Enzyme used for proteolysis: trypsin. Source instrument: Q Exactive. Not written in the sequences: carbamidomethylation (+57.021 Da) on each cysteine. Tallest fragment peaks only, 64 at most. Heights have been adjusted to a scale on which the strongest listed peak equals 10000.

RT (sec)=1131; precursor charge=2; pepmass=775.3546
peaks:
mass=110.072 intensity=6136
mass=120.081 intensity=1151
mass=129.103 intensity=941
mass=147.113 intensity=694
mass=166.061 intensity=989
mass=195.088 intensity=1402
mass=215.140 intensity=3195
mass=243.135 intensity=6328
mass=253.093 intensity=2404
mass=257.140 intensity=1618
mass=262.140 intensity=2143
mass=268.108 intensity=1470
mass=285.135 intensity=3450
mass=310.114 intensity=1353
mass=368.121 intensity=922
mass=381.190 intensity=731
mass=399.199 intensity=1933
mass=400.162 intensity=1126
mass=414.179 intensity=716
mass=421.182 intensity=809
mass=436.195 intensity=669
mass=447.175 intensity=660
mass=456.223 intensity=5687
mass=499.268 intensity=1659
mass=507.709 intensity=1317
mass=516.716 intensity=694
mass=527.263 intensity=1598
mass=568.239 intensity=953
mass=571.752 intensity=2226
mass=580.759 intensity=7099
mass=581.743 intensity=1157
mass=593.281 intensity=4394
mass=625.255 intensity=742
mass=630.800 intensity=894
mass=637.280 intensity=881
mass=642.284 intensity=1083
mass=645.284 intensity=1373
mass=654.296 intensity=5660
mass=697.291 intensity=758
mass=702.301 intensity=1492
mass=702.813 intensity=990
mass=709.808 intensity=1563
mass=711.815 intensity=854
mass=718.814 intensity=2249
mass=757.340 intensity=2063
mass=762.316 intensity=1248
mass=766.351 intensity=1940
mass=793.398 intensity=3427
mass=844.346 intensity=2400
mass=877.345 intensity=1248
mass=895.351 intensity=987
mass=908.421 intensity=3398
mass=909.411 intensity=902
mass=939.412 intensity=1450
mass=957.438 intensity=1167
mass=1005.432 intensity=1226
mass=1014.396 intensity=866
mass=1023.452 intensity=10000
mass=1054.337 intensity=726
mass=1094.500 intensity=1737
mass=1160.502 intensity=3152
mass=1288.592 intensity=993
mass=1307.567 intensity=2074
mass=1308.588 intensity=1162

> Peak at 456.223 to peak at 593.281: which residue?
They sit 137.058 apart, and that matches histidine (H) (residue mass 137.059).

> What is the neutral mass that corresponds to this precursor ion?
By the relation M = (m/z − 1.00728) × 2, M is 1548.695 Da.

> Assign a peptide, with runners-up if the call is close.
  IEFHDDSIHGHDK - high

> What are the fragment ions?
147.113 y1
262.140 y2
399.199 y3
456.223 y4
593.281 y5
793.398 y7
908.421 y8
1023.452 y9
1160.502 y10
580.759 y10 2+
1307.567 y11
654.296 y11 2+
718.814 y12 2+
243.135 b2
527.263 b4
642.284 b5
844.346 b7
957.438 b8
1094.500 b9
1288.592 b11
702.301 b12 2+
129.103 y1-H2O
381.190 y3-H2O
1005.432 y9-H2O
571.752 y10-H2O 2+
645.284 y11-H2O 2+
709.808 y12-H2O 2+
939.412 b8-H2O
215.140 a2
499.268 a4
766.351 precursor-H2O 2+
195.088 int(HG)
253.093 int(HD)
257.140 int(FH-CO)
285.135 int(FH)
310.114 int(GHD)
368.121 int(HDD)
400.162 int(FHD)
414.179 int(EFH)
447.175 int(HGHD)
110.072 imm H
120.081 imm F

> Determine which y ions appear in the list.
y1, y2, y3, y4, y5, y7, y8, y9, y10, y11 and y12.

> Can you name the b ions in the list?
b2, b4, b5, b7, b8, b9, b11 and b12.